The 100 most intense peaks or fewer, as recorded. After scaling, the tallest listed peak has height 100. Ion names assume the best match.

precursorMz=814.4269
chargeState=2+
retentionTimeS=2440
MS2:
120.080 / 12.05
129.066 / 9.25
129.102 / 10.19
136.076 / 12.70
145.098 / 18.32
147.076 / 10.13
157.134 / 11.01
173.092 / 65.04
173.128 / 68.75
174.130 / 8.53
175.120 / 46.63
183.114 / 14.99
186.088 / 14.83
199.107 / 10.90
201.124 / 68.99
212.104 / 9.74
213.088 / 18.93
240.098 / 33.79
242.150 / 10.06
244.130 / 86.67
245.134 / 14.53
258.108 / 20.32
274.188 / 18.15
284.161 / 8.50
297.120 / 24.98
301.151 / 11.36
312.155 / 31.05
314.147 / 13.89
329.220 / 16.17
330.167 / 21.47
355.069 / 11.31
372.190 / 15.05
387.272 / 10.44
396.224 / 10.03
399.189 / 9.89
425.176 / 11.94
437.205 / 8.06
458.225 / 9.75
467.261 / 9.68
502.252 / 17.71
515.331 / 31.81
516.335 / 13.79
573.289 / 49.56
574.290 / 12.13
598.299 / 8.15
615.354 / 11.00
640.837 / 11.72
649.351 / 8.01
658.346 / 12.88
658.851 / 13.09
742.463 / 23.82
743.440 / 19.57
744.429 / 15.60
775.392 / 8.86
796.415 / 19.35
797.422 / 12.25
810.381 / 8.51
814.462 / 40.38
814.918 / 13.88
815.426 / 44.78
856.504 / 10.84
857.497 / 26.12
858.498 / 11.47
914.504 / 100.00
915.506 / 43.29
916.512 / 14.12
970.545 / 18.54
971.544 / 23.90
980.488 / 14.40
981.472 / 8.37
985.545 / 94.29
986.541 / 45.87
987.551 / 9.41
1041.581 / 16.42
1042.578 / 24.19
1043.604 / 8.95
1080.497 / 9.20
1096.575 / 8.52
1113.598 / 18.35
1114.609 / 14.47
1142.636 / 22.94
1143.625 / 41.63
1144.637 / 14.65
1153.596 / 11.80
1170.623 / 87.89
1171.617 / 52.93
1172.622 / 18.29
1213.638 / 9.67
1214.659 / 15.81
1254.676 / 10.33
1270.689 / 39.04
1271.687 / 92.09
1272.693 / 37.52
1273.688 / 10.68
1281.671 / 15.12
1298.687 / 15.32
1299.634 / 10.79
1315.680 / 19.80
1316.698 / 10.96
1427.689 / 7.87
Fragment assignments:
y(9)	914.50
y(10)	985.55
y(12)	1170.62
b(2)	201.12
a(2)	173.13
y(12)+i	1171.62
y(1)	175.12
y(10)+i	986.54
y(9)+i	915.51
y(5)	515.33
b(3)-H2O	312.16
y(7)	742.46
b(3)	330.17
y(11)	1113.60
y(12)+2i	1172.62
y(2)	274.19
y(13)	1298.69
y(13)-NH3	1281.67
b(2)-H2O	183.11
y(11)+i	1114.61
y(9)+2i	916.51
int. QGQ	314.15
y(5)+i	516.34
y(12)-NH3	1153.60
y(13)-H2O(2+)	640.84
y(3)	387.27
int. LGA	242.15
b(4)	458.23
y(10)+2i	987.55
a(2)+i	174.13
y(11)-NH3	1096.58
Top candidate: SLEQGQAGDNLGALVR
Match confidence: very high, 99%
Alternatives: none found
PTMs: none | Elemental formula: C67H114N22O25 | Calculated monoisotopic mass: 1626.8325 Da | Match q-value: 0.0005 | Neutral mass: 1626.839 Da | Order taken from the database: S1-L2, G8-D9, N10-L11, G12-A13

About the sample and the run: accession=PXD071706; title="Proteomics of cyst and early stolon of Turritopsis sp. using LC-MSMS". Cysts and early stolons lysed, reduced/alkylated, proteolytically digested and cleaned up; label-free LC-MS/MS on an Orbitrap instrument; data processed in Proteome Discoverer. Sample conditions: organism: Turritopsis sp; material: cyst; treatment: mechanical injury. Digest: trypsin. Fragmentation was carried out by HCD, with LTQ Orbitrap as the instrument.